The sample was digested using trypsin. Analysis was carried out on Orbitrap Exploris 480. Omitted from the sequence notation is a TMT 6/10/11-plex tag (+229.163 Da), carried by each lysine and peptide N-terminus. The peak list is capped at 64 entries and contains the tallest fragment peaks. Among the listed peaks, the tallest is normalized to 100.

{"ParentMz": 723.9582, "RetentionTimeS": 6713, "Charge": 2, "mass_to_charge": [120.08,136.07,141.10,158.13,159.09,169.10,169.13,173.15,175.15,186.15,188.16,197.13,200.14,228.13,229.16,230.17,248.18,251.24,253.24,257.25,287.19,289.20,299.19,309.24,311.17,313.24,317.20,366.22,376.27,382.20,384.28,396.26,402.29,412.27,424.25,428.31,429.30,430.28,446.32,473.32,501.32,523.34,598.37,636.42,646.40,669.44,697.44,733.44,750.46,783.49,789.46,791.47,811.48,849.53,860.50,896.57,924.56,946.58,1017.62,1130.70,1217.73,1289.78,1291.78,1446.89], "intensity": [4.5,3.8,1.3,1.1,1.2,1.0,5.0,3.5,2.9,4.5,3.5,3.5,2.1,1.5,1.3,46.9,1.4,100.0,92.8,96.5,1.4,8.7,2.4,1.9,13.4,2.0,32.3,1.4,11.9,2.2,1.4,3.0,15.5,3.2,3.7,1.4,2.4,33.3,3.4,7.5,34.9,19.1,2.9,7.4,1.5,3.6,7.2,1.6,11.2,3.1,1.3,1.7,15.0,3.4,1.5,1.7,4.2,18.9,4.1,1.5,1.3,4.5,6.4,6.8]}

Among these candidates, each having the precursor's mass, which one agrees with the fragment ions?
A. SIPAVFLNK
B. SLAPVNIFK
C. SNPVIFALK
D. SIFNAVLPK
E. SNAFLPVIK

(B)

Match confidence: very high, 99%
Ion assignments: {"120.08": "imm F", "230.17": "intact tag", "289.20": "a1", "311.17": "internal-PVN", "317.20": "b1", "376.27": "y1", "382.20": "internal-APVN", "402.29": "a2", "412.27": "b2-18", "424.25": "internal-PVNI", "430.28": "b2", "473.32": "a3", "501.32": "b3", "523.34": "y2", "598.37": "b4", "636.42": "y3", "669.44": "a5", "697.44": "b5", "733.44": "y4-17", "750.46": "y4", "783.49": "a6", "811.48": "b6", "849.53": "y5", "896.57": "a7", "924.56": "b7", "946.58": "y6", "1017.62": "y7", "1130.70": "y8", "1446.89": "precursor"}